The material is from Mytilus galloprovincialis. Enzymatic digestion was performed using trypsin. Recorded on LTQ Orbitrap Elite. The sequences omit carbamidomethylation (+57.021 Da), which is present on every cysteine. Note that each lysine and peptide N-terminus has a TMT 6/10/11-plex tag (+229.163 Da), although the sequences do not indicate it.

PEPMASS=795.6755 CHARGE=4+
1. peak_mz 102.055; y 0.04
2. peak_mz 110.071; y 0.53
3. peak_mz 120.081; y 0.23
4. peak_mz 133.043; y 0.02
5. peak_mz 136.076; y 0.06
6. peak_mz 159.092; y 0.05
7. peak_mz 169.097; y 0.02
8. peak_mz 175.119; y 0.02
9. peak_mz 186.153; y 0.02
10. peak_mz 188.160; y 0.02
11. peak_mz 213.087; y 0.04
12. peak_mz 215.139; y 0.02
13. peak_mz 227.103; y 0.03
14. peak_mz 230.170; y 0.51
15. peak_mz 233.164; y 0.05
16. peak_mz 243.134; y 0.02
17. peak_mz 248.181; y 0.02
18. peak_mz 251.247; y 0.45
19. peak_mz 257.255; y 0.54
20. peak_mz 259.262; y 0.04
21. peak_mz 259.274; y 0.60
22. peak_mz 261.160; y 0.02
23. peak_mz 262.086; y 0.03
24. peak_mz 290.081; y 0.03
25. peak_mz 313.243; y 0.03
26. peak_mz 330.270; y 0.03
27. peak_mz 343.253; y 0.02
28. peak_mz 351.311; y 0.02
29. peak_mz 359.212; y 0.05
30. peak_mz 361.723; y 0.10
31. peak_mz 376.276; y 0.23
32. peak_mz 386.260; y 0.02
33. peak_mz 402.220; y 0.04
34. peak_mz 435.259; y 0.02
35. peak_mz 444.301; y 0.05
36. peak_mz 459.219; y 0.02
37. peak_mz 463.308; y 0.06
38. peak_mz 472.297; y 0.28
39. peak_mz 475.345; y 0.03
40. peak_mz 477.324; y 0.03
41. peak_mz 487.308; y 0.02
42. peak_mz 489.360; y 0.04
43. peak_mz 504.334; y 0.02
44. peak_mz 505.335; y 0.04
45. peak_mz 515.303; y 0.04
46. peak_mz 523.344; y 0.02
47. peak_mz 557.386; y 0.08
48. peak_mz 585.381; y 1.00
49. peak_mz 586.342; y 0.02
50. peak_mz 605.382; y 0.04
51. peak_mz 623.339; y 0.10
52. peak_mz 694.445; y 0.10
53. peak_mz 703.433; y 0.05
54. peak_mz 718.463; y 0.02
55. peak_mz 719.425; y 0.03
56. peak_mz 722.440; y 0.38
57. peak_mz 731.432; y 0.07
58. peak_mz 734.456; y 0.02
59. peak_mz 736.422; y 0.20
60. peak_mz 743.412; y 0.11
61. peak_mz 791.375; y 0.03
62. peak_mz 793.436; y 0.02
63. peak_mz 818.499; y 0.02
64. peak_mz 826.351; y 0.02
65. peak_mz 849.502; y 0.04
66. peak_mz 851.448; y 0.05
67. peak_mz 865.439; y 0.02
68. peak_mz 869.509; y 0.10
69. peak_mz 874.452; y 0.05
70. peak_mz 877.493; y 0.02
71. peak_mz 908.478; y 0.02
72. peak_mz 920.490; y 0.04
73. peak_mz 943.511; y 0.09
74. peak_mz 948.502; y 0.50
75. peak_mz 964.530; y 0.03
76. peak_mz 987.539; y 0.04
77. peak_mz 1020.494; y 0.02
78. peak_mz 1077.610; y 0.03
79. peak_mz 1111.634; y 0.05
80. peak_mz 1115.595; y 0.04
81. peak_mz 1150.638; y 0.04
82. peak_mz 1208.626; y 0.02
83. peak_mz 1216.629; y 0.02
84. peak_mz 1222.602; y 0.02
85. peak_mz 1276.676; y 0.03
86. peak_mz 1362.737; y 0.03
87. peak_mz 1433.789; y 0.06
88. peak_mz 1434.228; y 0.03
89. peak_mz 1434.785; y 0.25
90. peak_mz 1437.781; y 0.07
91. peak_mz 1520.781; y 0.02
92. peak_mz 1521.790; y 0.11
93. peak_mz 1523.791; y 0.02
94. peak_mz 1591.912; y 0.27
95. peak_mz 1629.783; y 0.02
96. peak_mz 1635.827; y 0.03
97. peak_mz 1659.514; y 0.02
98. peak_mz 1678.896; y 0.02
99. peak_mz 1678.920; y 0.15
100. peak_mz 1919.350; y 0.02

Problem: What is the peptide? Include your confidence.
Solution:
1. ELLHFLETCEPEFKPDICSK: 99%

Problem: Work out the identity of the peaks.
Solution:
m/z 102.055: imm E
m/z 110.071: imm H
m/z 120.081: imm F
m/z 133.043: imm C(cam)
m/z 213.087: internal PD
m/z 215.139: internal LE-CO
m/z 227.103: internal EP
m/z 230.170: cleaved tag
m/z 233.164: internal FL-CO
m/z 243.134: internal LE
m/z 261.160: internal FL
m/z 262.086: internal TC
m/z 290.081: internal CE
m/z 359.212: b1
m/z 361.723: b4++
m/z 376.276: y1
m/z 435.259: b5++
m/z 444.301: a2
m/z 463.308: y2
m/z 472.297: b2
m/z 505.335: internal FK
m/z 557.386: a3
m/z 585.381: b3
m/z 623.339: y3
m/z 694.445: a4
m/z 722.440: b4
m/z 731.432: internal PEFK
m/z 736.422: y4
m/z 851.448: y5
m/z 869.509: b5
m/z 943.511: internal PEFKPD
m/z 948.502: y6
m/z 1111.634: b7
m/z 1678.920: y10

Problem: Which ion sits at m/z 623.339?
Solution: The identity of the m/z 623.339 peak is y3: the last 3 residues (CSK), charge 1+.